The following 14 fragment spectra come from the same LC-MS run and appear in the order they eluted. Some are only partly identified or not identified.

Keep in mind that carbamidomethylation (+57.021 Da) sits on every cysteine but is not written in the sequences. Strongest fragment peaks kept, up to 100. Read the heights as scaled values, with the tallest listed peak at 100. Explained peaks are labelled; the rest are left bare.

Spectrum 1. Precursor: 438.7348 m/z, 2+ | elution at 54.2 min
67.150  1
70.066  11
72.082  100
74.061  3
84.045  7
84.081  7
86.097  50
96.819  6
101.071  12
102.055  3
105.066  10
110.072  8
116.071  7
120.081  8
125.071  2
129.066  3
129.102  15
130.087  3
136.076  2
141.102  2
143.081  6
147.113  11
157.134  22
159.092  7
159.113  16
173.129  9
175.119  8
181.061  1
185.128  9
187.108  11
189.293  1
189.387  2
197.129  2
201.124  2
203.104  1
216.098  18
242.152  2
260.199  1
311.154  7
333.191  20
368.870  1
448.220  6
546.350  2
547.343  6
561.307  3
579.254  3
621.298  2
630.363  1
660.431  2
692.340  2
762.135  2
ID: unidentified

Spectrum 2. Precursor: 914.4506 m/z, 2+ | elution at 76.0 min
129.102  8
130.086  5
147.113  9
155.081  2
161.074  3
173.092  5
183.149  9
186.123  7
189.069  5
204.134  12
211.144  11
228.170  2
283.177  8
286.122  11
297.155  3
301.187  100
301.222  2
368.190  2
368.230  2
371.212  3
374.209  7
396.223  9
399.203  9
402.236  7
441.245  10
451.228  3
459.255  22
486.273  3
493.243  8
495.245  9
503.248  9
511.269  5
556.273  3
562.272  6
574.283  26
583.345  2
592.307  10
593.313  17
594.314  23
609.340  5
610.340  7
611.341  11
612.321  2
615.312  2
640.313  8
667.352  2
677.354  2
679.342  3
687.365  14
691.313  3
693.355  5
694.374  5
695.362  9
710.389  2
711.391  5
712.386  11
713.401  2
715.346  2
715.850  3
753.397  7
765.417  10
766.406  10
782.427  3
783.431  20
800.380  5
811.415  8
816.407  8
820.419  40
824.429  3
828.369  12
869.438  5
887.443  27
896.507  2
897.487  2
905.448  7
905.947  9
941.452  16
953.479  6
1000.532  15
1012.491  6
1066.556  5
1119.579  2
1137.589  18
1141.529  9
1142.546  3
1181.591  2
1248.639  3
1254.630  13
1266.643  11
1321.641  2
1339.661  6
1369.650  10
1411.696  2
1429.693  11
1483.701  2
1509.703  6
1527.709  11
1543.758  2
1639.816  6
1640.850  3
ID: no confident match

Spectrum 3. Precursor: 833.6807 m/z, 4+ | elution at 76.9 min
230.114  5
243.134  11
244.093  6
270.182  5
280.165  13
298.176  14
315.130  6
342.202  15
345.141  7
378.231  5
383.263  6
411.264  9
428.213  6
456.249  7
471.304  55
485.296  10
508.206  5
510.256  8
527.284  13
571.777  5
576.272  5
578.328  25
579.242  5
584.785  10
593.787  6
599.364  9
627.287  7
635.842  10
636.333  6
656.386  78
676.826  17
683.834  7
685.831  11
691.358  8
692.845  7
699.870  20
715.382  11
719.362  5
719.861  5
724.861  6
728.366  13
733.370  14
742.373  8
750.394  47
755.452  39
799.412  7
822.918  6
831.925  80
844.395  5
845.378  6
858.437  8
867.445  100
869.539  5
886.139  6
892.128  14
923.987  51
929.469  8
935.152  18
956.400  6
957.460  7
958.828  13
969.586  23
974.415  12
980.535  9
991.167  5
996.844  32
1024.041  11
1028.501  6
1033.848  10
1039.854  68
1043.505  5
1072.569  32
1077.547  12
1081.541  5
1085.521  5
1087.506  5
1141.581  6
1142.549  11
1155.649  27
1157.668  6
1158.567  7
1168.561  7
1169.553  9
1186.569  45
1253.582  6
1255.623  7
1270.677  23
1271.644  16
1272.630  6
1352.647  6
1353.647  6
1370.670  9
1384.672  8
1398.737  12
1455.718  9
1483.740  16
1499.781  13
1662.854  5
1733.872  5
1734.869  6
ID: unidentified
Some peaks fit a peptide that may have been co-isolated: VLENAEGDRTTPSIIAYTQDGETLVGQPAKR (4+), giving b3 342.202, b4 456.249, y4 471.304, b5 527.284, y5 599.364, y6 656.386, y7 755.452, y9 969.586, b10 1085.521, y11 1155.649, b11 1186.569, y12 1270.677, y13 1398.737, b14 1483.740, y14 1499.781, y15 1662.854, y16 1733.872

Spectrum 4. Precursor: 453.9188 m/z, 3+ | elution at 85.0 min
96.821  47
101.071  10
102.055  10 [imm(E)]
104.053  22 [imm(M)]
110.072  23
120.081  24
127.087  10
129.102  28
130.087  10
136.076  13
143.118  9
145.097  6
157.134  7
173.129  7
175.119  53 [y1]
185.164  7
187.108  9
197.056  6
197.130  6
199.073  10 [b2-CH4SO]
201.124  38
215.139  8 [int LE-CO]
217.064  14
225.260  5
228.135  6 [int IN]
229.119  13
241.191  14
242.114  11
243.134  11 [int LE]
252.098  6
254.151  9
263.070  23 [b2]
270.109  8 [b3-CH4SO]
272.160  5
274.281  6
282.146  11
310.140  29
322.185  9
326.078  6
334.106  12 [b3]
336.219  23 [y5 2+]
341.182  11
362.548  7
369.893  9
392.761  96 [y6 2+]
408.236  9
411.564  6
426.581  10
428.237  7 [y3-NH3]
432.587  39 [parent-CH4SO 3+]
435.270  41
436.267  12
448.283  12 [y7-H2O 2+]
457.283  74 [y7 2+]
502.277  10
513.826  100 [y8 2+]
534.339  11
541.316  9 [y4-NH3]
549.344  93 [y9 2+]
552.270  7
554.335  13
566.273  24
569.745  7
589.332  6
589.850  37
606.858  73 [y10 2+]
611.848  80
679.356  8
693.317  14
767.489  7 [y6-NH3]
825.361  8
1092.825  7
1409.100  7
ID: M(+15.99)DALELLINRR
Confidence: 0.99
Other possibilities: none in contention
Cleavages seen: 7 of 10
From protein: Putative NAD(P)H nitroreductase YdjA (ydjA, P0ACY2)
Stretches of unproven order: L7-R10

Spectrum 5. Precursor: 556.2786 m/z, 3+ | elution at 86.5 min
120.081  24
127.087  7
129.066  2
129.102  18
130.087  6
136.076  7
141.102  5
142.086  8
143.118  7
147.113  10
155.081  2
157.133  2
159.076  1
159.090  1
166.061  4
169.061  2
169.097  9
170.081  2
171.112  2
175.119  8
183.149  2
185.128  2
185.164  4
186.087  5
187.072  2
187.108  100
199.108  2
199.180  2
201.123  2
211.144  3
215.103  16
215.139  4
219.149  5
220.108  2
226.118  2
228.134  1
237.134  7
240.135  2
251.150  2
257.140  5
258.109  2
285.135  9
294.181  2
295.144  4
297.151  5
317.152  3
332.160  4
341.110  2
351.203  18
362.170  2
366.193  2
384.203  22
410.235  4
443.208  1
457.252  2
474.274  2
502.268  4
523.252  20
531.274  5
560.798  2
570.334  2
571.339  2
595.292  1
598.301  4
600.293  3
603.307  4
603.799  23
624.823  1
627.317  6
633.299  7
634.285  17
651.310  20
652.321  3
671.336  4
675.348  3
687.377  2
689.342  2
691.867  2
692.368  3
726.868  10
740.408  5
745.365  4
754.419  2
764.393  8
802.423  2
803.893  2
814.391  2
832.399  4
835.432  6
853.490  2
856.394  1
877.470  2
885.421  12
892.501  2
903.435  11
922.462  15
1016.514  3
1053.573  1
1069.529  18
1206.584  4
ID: no reliable match

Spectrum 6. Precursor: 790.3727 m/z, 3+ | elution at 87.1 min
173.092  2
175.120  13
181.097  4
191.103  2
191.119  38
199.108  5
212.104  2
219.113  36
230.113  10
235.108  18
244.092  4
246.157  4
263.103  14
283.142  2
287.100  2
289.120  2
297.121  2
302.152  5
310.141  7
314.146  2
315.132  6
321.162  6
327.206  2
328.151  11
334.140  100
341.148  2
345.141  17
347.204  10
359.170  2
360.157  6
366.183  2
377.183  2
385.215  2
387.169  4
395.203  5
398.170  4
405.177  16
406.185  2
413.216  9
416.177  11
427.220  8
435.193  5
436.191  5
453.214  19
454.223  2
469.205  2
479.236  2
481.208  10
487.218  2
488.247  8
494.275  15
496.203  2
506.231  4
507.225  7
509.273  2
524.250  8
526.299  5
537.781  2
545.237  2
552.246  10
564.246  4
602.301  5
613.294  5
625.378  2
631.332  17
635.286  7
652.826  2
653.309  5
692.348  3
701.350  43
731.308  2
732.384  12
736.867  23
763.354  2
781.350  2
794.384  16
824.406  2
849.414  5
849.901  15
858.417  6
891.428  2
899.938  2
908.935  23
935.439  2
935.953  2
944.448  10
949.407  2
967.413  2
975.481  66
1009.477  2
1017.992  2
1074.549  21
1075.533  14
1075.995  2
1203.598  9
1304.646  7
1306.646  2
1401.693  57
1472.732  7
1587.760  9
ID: none found

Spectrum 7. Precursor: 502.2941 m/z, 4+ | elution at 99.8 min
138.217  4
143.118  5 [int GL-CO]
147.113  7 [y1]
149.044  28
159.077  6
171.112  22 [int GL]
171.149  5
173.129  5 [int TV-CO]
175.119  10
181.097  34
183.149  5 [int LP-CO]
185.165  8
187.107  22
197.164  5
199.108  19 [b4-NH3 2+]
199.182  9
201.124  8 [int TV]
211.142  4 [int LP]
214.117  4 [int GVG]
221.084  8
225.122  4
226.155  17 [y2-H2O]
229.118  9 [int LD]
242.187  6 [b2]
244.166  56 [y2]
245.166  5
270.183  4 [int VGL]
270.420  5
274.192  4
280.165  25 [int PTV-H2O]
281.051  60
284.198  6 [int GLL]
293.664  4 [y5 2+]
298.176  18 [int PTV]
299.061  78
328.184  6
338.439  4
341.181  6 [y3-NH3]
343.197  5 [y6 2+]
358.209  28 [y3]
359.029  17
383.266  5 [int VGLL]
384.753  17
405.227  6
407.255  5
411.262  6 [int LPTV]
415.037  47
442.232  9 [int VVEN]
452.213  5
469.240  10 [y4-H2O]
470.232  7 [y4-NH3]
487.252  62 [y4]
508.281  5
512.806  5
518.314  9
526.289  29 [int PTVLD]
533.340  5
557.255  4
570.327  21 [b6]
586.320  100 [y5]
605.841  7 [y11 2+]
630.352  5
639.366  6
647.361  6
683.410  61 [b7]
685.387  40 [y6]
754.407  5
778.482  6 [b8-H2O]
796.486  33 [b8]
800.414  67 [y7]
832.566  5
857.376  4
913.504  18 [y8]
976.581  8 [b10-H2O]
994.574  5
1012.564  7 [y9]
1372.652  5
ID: LKDGVGLLPTVLDVVENPK
Confidence: 0.99
Other possibilities: none in contention
Cleavages seen: 13 of 18
From protein: D-methionine-binding lipoprotein MetQ (metQ, Q8X8V9)
Stretches of unproven order: L1-K2, D3-G6, P9-T10

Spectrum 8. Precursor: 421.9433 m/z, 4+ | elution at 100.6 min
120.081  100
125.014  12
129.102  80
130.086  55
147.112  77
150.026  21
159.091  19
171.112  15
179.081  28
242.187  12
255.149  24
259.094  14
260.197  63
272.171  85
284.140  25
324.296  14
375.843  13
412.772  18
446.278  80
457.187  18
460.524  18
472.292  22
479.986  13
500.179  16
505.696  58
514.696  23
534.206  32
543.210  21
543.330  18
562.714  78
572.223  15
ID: not identified

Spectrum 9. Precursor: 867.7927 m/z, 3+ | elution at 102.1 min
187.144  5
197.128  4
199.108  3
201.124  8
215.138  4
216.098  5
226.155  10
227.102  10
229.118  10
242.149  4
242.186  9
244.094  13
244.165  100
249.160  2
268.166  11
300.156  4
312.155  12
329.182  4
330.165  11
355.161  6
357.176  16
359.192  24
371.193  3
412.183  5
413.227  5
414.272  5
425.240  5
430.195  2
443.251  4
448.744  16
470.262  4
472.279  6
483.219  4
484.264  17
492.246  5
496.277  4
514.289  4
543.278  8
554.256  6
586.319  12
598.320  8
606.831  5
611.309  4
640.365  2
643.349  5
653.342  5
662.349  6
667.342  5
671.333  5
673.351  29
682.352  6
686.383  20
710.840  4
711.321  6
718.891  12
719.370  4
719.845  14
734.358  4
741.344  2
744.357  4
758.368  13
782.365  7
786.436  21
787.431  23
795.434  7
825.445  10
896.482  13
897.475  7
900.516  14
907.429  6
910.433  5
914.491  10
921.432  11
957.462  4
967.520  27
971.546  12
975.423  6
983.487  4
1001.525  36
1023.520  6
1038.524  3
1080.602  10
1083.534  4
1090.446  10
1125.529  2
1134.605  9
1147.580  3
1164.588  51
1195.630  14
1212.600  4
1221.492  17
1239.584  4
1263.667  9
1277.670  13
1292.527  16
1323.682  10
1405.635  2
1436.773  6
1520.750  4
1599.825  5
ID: unknown
Some peaks fit a peptide that may have been co-isolated: DITLAMDCAASEFYK (2+), giving b2 229.118, b3 330.165, b4 443.251, b5 514.289, y6 744.357, y8 975.423, y9 1090.446, y10 1221.492, y11 1292.527

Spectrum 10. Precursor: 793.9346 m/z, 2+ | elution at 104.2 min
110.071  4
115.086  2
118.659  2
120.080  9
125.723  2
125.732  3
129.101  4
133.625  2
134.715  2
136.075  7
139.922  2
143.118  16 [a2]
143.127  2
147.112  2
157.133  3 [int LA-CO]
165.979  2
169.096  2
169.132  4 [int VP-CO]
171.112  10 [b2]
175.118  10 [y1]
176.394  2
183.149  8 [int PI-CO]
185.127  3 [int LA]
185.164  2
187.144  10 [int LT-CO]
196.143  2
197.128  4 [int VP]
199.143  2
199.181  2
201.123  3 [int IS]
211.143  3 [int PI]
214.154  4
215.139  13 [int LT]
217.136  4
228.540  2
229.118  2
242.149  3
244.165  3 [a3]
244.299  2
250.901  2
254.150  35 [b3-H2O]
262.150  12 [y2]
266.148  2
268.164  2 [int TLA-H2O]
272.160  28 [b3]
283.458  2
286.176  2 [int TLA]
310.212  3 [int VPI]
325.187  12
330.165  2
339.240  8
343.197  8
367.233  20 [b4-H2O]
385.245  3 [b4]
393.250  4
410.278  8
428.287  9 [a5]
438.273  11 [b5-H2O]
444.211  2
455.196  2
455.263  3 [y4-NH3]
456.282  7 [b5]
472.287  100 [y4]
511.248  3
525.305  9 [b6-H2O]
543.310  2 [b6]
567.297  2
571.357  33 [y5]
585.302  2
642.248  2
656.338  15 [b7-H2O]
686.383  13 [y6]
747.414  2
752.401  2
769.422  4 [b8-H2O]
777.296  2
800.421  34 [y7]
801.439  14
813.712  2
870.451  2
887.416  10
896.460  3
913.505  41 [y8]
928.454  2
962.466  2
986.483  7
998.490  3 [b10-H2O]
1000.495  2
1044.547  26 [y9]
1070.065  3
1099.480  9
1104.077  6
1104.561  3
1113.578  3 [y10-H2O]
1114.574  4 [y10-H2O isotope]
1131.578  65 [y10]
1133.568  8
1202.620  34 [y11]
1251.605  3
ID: GLTLASMLNDVPISR
Confidence: 0.99
Other possibilities: none in contention
Cleavages seen: 12 of 14
From protein: Penicillin-binding protein 1A (mrcA, P02918)
Stretches of unproven order: G1-L2, P12-I13

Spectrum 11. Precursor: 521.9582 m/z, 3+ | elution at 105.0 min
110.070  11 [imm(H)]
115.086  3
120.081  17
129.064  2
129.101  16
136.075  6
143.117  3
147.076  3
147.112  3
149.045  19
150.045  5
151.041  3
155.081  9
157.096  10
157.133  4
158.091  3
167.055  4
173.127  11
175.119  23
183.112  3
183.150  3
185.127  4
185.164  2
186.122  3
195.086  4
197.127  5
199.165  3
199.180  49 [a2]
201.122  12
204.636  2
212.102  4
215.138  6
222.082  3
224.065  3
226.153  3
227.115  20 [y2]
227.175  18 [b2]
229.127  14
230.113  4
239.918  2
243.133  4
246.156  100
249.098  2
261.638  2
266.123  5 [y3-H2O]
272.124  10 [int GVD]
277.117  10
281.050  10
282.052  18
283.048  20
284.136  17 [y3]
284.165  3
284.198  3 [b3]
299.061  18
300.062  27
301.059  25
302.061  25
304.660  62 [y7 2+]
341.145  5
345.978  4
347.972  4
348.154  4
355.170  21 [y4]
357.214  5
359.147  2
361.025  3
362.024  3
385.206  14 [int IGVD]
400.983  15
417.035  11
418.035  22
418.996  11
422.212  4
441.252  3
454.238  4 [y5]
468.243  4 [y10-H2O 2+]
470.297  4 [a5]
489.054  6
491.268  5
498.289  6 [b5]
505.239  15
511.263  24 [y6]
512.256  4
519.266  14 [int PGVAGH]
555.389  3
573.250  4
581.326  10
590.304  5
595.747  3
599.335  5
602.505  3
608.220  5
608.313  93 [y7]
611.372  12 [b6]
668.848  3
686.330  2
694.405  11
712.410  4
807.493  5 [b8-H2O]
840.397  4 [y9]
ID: LIGVDILTMPGVAGHA
Confidence: 0.99
Other possibilities: none in contention
Cleavages seen: 11 of 15
From protein: UPF0301 protein YqgE (yqgE, Q8XCW1)
Stretches of unproven order: V4-D5, T8-M9, H15-A16

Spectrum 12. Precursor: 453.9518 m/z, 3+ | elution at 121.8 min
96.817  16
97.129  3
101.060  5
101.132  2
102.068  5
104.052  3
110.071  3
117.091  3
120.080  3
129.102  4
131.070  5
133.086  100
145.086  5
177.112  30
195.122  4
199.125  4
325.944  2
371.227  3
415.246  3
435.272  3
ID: no confident match

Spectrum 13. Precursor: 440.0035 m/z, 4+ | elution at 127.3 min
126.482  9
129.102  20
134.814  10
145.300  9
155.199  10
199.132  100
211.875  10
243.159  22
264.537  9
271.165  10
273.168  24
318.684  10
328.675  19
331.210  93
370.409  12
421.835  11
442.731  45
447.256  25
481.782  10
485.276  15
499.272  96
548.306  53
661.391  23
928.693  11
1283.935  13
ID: not identified

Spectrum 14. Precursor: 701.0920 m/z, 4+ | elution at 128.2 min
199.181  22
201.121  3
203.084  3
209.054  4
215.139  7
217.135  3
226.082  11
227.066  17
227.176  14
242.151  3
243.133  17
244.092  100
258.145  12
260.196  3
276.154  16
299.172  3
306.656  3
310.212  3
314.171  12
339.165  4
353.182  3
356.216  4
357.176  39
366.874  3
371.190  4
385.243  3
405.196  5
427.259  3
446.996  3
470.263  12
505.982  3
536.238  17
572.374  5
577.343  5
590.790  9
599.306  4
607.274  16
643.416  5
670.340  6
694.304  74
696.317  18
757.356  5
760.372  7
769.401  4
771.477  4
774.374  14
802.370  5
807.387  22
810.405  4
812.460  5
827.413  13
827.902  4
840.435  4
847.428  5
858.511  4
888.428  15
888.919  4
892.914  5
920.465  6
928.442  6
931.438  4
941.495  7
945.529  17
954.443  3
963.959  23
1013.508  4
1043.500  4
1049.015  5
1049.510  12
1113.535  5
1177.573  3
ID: no peptide assigned

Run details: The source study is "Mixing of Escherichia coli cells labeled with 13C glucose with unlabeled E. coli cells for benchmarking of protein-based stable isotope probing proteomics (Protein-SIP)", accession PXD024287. Taxonomy: Escherichia coli. SDT lysis at 95 °C, FASP tryptic digestion; 400 ng peptides on a C18 precolumn and 50 cm PepMap C18 EASY-Spray column, 140 min gradient, Q Exactive Plus, MS1 resolution 70,000. Recorded for this sample: strain: K-12; material: cell pellet; medium: M9 minimal medium with glucose. The digest was prepared with trypsin. The spectra come from Q Exactive Plus, and fragmentation was by HCD.